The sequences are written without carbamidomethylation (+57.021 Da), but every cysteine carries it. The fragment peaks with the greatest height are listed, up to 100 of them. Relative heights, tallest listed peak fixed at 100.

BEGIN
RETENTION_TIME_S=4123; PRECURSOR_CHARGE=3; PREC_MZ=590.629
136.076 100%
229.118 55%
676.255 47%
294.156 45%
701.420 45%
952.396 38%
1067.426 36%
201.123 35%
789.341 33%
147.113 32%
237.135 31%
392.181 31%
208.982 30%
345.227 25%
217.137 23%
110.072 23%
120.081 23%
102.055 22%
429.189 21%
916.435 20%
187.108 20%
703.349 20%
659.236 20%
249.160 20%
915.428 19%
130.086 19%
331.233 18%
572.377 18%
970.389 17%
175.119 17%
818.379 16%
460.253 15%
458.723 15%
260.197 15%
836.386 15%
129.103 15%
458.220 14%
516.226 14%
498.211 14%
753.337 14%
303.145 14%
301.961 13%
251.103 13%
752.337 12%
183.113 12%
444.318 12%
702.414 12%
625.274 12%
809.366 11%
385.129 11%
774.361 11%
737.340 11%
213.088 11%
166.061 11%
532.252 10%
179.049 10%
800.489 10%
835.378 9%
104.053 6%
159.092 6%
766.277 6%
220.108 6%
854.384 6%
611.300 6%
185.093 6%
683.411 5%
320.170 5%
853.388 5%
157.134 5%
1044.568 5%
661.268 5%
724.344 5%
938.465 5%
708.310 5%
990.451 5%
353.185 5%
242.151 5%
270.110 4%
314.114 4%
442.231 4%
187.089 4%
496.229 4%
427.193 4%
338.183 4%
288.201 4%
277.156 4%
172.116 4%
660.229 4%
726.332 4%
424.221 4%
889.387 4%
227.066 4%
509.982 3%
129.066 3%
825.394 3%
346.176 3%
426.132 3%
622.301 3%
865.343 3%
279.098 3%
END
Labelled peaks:
y1 147.113
y2 260.197
y3 331.233
y4 444.318
y5 572.377
y6 701.420
y7 800.489
y9 1044.568
b2 237.135
b3 294.156
b4 496.229
b5 625.274
b8 970.389
y1-H2O 129.103
y1-NH3 130.086
y6-H2O 683.411
b6-H2O 708.310
internal-EQIA 442.231
imm E 102.055
imm H 110.072
imm W 159.092
Peptide candidates:
- VHGW[+15.9949]ETEDVEQIAIK - 90%
Molecular formula: C78H120N20O27
Monoisotopic mass: 1768.8632 Da
Matched intensity: 25%
Precursor neutral mass: 1768.865 Da
Order taken from the database: V1-H2, E7-D8

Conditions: Organism(s): Arabidopsis thaliana. Sample conditions: strain: Columbia-0; genotype: wild type. Peptides were produced with trypsin as the protease. Instrument = Q Exactive HF; fragmentation = HCD.